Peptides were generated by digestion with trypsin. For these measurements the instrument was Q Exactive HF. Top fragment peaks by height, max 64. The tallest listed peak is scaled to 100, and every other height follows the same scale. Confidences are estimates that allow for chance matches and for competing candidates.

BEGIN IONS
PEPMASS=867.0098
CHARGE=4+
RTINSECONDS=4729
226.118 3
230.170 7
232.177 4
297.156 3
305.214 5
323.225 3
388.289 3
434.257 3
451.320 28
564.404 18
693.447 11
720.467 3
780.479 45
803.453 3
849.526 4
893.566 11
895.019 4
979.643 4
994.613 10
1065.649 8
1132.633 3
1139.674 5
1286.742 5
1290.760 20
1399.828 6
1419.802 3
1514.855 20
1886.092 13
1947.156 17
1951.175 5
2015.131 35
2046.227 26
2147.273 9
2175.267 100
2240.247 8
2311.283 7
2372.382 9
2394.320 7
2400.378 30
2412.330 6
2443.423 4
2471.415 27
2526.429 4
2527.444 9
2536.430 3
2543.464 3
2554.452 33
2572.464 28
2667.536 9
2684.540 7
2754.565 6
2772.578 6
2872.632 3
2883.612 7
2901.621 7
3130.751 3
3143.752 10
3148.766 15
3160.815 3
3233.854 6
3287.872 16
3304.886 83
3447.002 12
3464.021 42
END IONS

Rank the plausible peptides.
(+304.21)-EK(+304.21)LC(+57.02)FLDK(+304.21)VEPQATISEIK(+304.21)
Est. probability: 99%

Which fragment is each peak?
451.320 (y(1)) | 564.404 (y(2)) | 693.447 (y(3)) | 780.479 (y(4)) | 893.566 (y(5)) | 994.613 (y(6)) | 1065.649 (y(7)) | 1290.760 (y(9)) | 1419.802 (y(10)) | 1951.175 (y(12)) | 434.257 (b(1)) | 979.643 (b(3)) | 1139.674 (b(4)) | 1286.742 (b(5)) | 1399.828 (b(6)) | 1514.855 (b(7)) | 1947.156 (b(8)) | 2046.227 (b(9)) | 2175.267 (b(10)) | 2400.378 (b(12)) | 2471.415 (b(13)) | 2572.464 (b(14)) | 2772.578 (b(16)) | 2901.621 (b(17)) | 849.526 (b(2)-NH3) | 2554.452 (b(14)-H2O) | 2667.536 (b(15)-H2O) | 2754.565 (b(16)-H2O) | 2883.612 (b(17)-H2O) | 2147.273 (a(10)) | 2372.382 (a(12)) | 2443.423 (a(13)) | 226.118 (PQ internal) | 297.156 (PQA internal) | 305.214 (tag ion)

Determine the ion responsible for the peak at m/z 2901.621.
m/z 2901.621 = b(17); the first 17 residues (EKLCFLDKVEPQATISE), charge 1+.

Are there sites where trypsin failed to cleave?
Missed after K2 and K8; count 2.

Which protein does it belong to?
Very-long-chain enoyl-CoA reductase (Tecr, Q64232), residues 15 to 33.

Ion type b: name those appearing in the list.
b1, b3, b4, b5, b6, b7, b8, b9, b10, b12, b13, b14, b16 and b17.